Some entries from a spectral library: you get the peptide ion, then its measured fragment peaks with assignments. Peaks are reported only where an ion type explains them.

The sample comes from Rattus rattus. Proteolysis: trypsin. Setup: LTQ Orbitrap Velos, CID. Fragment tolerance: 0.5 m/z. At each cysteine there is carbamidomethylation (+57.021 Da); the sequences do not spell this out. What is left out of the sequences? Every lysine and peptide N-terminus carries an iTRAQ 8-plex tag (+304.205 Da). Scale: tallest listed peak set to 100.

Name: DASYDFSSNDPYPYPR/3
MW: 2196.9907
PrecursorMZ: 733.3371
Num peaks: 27
255.22 7 y2-NH3
266.58 5 y4++
272.25 75 y2
396.92 5 y6++
420.29 9 b1
491.35 10 b2
532.28 100 y4
533.30 31 y4 isotope
560.31 5 b3-H2O
578.38 8 b3
695.43 12 y5
704.15 12 b10++
741.51 7 b4
792.51 56 y6
793.49 26 y6 isotope
834.19 18 b12++
856.50 26 b5
857.53 9 b5 isotope
907.55 12 y7
908.59 5 y7 isotope
964.29 23 b14++
1003.55 21 b6
1004.57 11 b6 isotope
1021.65 6 y8
1090.60 8 b7
1091.64 6 b7 isotope
1406.71 8 b10
How sure: confident

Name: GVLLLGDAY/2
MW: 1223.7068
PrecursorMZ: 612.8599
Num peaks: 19
182.12 100 y1
253.25 24 y2
407.27 19 y4-H2O
425.25 23 y4
461.36 65 b2
462.41 13 b2 isotope
538.21 69 y5
539.30 23 y5 isotope
574.37 66 b3
575.36 7 b3 isotope
651.39 21 y6
687.59 70 b4
688.56 20 b4 isotope
764.47 16 y7
800.58 65 b5
801.68 19 b5 isotope
972.70 20 b7
1043.75 36 b8
1044.55 8 b8 isotope
How sure: confident